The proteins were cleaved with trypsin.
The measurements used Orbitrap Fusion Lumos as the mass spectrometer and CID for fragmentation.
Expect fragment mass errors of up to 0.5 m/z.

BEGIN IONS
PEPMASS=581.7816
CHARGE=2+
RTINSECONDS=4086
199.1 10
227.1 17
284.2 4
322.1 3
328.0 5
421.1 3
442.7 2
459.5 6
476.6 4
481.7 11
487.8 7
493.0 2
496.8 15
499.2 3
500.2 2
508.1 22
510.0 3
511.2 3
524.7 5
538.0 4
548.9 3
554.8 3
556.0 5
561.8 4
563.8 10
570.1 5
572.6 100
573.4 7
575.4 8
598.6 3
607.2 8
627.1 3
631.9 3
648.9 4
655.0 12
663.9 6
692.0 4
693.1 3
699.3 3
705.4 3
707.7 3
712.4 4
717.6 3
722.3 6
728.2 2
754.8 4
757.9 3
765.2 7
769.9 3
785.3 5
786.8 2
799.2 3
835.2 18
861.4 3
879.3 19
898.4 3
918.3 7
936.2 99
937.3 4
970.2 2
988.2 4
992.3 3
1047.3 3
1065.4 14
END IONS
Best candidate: PETC(nem)VSVFR (confidence 0.99)
Modified residues: N-ethylmaleimide on C4; Monoisotopic mass: 1161.5488 Da; Precursor mass error: -0.2 ppm; Explained intensity: 59%; Backbone bonds with an ion: 7 of 8; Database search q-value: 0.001; Species: Mus musculus; Cleavage: one end was not made by the enzyme
Ion assignments:
mz,ion
572.6,p-H2O^2+
936.2,y7
508.1,y4
835.2,y6
227.1,b2
1065.4,y8
655.0,b5
607.2,y5
918.3,y7-H2O
328.0,b3
556.0,b4
538.0,b4-H2O
937.3,y7 isotope
421.1,y3
322.1,y2
1047.3,y8-H2O
970.2,b8-H2O